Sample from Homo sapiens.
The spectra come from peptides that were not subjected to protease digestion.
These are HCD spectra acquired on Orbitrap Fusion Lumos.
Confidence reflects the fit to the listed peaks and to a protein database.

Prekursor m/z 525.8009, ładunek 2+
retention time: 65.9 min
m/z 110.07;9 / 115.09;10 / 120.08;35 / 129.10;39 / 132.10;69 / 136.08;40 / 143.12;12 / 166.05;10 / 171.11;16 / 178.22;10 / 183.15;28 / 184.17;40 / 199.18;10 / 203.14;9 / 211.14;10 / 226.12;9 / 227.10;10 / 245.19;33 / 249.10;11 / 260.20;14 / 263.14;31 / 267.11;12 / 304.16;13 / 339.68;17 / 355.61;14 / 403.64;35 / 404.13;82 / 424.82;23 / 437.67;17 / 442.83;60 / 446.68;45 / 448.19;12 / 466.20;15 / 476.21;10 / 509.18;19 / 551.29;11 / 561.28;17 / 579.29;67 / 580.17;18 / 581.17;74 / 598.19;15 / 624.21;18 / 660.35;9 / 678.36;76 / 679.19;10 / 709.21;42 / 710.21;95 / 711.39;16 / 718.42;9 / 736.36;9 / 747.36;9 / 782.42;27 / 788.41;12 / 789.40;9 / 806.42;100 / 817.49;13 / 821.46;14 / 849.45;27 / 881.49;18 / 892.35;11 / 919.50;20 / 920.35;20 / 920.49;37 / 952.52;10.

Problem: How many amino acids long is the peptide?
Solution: Number of residues: 9.

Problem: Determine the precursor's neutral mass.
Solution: 1049.587 Da, found by subtracting 1.00728 from the m/z and multiplying the difference by 2.

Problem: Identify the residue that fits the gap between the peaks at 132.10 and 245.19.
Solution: Measured gap 113.09 versus residue mass 113.08: a match to leucine or isoleucine (L/I).

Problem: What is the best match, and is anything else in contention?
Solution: EHAQLVQII [99%]

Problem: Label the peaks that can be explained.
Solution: 806.42 (b7), 678.36 (b6), 132.10 (y1), 579.29 (b5), 245.19 (y2), 919.50 (b8), 561.28 (b5-18), 339.68 (b6(2+)), 466.20 (b4), 788.41 (b7-18), 448.19 (b4-18), 267.11 (b2), 249.10 (b2-18), 551.29 (a5), 110.07 (H immonium), 660.35 (b6-18)

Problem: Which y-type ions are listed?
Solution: y1 and y2.

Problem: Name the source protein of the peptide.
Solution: Peroxisome proliferator-activated receptor alpha (PPARA, Q07869), residues 439 to 447.

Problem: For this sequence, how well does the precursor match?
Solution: A theoretical m/z of 525.8007 puts the error at +0.3 ppm.